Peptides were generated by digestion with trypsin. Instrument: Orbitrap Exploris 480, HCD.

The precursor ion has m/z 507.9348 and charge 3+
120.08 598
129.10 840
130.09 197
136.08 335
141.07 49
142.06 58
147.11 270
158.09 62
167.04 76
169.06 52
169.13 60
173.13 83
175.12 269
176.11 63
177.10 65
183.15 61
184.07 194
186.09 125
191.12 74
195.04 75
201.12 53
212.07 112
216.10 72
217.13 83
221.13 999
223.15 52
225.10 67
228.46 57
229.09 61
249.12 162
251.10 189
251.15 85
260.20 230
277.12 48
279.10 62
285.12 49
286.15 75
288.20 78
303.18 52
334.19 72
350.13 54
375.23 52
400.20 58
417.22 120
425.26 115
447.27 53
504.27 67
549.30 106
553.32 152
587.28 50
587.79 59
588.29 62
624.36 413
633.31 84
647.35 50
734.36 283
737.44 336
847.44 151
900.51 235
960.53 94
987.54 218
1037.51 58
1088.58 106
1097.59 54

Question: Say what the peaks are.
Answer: 120.08 = immonium F | 136.08 = immonium Y | 158.09 = y1-NH3 | 175.12 = y1 | 186.09 = int. AN | 216.10 = int. NT | 221.13 = a2 | 223.15 = int. HL-CO | 249.12 = b2 | 251.10 = int. SY | 251.15 = int. HL | 288.20 = y2 | 425.26 = y3 | 553.32 = y4 | 624.36 = y5 | 737.44 = y6 | 900.51 = y7 | 987.54 = y8 | 1088.58 = y9

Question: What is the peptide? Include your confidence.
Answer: TFANTSYLAQHLR, high
Probable co-eluting peptide: NNPVHLITEEDLK (3+, m/z 507.94): 147.11 = y1 | 229.09 = b2 | 260.20 = y2 | 504.27 = y4 | 633.31 = y5 | 734.36 = y6 | 847.44 = y7 | 960.53 = y8